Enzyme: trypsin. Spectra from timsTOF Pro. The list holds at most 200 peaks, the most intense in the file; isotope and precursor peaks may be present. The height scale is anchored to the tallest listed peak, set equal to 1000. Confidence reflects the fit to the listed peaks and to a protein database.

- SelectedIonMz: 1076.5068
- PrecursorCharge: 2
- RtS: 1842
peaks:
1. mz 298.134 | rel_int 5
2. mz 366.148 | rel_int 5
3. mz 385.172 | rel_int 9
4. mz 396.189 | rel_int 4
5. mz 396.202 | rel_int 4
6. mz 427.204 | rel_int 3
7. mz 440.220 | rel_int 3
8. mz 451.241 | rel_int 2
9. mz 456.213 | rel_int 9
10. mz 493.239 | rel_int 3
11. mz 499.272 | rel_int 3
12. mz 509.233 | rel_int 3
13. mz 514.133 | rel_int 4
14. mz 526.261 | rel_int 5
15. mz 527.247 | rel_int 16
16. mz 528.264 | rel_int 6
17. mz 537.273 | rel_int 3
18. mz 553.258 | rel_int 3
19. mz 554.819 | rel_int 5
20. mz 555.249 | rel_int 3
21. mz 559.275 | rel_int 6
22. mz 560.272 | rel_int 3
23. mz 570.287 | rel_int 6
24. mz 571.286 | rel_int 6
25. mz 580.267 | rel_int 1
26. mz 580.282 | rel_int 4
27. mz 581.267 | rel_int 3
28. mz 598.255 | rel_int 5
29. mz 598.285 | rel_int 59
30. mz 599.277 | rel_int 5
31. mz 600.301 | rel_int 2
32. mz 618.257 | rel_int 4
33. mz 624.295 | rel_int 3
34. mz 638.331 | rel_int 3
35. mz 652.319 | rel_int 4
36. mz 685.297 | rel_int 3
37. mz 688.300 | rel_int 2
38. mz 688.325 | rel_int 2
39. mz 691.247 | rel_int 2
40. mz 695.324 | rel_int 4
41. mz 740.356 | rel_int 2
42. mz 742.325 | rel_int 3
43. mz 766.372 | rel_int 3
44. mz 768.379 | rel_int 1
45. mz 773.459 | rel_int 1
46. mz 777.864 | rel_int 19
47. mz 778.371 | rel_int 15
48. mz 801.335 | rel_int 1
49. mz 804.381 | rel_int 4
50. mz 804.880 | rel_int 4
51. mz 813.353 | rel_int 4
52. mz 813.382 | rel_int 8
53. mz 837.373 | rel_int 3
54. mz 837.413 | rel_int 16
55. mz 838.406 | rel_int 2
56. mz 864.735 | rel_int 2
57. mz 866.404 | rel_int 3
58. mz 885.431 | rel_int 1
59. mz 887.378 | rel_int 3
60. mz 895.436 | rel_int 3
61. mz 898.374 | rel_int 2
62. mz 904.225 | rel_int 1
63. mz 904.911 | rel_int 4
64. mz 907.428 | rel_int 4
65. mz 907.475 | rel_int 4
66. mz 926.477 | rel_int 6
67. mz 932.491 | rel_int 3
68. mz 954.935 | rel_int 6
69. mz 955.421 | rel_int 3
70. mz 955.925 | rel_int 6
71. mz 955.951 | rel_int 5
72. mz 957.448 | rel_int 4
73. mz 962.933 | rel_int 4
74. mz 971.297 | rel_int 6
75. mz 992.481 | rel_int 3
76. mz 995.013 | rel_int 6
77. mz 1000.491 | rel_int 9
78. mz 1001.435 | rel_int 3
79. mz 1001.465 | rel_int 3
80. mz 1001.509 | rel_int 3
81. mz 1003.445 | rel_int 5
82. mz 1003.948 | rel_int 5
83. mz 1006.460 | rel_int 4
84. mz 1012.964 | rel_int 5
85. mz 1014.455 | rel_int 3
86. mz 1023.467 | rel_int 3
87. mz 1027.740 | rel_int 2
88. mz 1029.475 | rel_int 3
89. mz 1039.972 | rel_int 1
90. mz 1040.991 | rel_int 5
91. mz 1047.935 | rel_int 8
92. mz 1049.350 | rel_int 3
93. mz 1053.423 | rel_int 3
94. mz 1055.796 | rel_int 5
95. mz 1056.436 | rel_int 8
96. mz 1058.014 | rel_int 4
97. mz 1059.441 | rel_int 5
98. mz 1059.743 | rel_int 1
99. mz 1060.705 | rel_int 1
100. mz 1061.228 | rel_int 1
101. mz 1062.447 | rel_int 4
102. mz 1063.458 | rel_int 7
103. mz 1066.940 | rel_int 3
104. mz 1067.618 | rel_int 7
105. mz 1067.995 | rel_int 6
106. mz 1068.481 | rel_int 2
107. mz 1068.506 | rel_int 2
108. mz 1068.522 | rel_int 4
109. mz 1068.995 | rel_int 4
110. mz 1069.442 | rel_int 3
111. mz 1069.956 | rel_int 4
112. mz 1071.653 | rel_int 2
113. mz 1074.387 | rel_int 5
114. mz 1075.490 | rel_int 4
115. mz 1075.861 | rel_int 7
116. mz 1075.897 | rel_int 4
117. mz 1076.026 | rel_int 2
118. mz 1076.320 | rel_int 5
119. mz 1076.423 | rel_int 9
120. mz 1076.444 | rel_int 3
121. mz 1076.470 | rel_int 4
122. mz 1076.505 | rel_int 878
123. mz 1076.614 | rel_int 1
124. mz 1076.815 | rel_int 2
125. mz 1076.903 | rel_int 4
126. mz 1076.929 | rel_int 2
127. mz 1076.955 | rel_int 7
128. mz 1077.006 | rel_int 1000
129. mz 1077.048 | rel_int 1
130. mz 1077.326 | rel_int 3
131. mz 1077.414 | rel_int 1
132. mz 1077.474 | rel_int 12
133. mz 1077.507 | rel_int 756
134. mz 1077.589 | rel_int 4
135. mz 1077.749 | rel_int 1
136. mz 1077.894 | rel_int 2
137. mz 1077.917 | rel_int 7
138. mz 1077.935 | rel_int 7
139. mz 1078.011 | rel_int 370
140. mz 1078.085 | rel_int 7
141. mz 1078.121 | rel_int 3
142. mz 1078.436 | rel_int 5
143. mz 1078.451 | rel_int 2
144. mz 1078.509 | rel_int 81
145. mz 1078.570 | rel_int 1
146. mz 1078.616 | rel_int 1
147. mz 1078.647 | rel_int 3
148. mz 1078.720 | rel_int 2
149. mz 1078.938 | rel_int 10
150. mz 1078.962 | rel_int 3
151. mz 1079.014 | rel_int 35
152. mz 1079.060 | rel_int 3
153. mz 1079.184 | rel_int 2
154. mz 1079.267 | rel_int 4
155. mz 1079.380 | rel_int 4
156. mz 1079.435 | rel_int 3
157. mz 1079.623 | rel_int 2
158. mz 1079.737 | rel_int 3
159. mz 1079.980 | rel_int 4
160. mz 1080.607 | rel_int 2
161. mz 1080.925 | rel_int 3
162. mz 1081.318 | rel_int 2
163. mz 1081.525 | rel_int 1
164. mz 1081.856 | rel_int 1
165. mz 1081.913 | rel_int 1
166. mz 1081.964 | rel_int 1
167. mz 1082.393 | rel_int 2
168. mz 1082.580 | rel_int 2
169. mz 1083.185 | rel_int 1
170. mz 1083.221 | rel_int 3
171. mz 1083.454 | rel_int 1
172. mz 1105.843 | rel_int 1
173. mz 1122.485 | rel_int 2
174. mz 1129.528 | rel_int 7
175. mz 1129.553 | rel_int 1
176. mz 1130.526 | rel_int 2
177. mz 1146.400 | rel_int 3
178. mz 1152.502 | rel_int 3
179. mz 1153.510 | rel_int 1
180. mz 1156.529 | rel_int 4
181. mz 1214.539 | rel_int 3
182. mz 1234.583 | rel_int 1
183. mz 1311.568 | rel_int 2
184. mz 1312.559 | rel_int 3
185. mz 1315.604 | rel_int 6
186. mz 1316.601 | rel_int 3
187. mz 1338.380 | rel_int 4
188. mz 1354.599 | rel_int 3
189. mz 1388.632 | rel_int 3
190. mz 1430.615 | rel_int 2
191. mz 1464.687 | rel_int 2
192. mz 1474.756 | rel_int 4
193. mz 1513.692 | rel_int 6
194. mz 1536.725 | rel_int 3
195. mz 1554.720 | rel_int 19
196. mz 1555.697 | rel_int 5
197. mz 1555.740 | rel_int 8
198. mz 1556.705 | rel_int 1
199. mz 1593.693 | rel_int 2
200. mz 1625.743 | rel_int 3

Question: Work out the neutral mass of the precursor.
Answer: By the relation M = (m/z − 1.00728) × 2, M is 2150.999 Da.

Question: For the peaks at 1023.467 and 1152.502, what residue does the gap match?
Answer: The gap amounts to 129.035; the matching residue is glutamate (E) at residue mass 129.043.

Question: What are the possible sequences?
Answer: APAESAAPAAGEEPSKEEGEPK
Est. probability: 99%

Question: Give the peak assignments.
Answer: {"385.17": "internal PAES", "456.21": "b5+", "509.23": "b6-H2O+", "527.25": "b6+", "559.28": "y5+", "570.29": "a7+", "580.28": "b7-H2O+", "598.29": "b7+", "685.30": "y13-NH3++", "688.33": "y6+", "695.32": "b8+", "766.37": "b9+", "777.86": "y15++", "778.37": "y15++ isotope", "804.38": "y16-H2O++", "804.88": "y16-H2O++ isotope", "813.38": "y16++", "837.41": "b10+", "885.43": "y8-H2O+", "954.94": "b20++", "1000.49": "y9+", "1003.45": "b21++", "1003.95": "b21++ isotope", "1023.47": "b12+", "1040.99": "y21++", "1068.00": "precursor-NH3++", "1076.51": "precursor++", "1129.53": "y10+", "1130.53": "y10+ isotope", "1152.50": "b13+", "1153.51": "b13+ isotope", "1315.60": "y12+", "1316.60": "y12+ isotope", "1464.69": "b16+", "1536.73": "y15-H2O+", "1554.72": "y15+", "1625.74": "y16+"}